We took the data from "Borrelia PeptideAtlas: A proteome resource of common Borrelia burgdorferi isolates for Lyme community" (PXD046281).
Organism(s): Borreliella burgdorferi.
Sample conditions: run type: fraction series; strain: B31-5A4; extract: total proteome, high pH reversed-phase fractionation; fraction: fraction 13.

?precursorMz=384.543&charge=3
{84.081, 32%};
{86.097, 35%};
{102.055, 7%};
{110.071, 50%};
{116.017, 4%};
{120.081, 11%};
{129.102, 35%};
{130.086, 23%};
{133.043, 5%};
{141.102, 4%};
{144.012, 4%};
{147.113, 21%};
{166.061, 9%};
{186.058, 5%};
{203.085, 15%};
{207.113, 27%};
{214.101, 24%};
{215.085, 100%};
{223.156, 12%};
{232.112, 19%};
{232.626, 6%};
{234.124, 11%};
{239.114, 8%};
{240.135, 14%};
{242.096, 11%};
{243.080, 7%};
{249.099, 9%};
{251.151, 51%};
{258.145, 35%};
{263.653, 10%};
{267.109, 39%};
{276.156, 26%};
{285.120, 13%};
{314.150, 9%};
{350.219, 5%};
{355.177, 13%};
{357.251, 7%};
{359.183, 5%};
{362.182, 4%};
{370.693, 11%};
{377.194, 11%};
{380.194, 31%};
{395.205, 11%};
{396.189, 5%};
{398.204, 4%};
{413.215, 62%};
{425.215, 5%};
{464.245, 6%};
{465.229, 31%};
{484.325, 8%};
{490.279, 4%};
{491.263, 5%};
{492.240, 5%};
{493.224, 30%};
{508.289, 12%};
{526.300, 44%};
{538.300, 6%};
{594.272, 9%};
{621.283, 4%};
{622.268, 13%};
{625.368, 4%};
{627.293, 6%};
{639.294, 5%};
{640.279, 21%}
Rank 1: unknown
Measured neutral mass: 1150.607 Da